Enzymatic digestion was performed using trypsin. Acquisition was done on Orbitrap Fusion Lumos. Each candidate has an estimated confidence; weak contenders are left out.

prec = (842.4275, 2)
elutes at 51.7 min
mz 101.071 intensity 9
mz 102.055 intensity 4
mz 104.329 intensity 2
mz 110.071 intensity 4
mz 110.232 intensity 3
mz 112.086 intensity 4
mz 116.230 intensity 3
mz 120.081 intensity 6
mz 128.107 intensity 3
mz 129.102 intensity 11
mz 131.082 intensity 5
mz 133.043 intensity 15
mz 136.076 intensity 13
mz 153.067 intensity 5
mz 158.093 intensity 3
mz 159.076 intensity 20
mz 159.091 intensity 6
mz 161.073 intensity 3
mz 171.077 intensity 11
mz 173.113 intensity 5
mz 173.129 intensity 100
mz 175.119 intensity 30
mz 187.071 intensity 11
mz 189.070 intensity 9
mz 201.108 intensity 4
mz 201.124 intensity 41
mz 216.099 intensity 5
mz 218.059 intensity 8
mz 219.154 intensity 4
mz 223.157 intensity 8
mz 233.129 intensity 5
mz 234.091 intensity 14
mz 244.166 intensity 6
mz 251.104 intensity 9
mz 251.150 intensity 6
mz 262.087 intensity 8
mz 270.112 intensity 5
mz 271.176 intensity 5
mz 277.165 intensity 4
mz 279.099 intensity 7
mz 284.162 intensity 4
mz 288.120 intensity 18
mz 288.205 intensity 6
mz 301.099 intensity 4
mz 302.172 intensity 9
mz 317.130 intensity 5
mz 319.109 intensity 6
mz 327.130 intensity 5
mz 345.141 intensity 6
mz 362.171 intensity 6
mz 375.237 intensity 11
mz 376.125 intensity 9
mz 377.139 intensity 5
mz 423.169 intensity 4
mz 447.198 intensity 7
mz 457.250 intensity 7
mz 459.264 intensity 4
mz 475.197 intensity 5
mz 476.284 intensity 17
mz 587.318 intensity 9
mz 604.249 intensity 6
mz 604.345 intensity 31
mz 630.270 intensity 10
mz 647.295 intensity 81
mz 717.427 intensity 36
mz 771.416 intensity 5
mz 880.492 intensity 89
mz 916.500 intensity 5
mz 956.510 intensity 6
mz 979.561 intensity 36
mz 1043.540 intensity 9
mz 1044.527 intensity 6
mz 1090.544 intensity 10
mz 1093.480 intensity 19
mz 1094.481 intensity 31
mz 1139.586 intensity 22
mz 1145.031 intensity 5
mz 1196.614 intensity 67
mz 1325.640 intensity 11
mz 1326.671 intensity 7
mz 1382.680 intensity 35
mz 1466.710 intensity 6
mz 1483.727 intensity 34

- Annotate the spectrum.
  {"a2": 173.129, "y7": 880.492, "y10": 1196.614, "b2": 201.124, "y6": 717.427, "y8": 979.561, "y12": 1382.680, "y13": 1483.727, "y5": 604.345, "y1": 175.119, "y9": 1139.586, "int(TG)": 159.076, "int(TGE)": 288.120, "y4": 476.284, "imm(C(cam))": 133.043, "imm(Y)": 136.076, "int(GE)": 187.071, "y3": 375.237, "imm(Q)": 101.071, "b3": 302.172, "y5-NH3": 587.318, "int(GC[Carbamidomethyl])": 218.059, "int(TGEG)": 345.141, "y2": 288.205, "y13-NH3": 1466.710, "int(TGE-H2O)": 270.112, "int(TG-CO)": 131.082, "y2-NH3": 271.176, "int(GC[Carbamidomethyl]V)": 317.130, "b3-H2O": 284.162, "imm(E)": 102.055, "int(C[Carbamidomethyl]VY)": 423.169, "imm(R-NH3)": 112.086, "y1-NH3": 158.093}

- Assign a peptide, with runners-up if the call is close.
  - TVTGEGC[Carbamidomethyl]VYLQTSLR	fairly confident

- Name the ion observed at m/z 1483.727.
  m/z 1483.727: y13, the last 13 residues (TGEGCVYLQTSLR), charge 1+.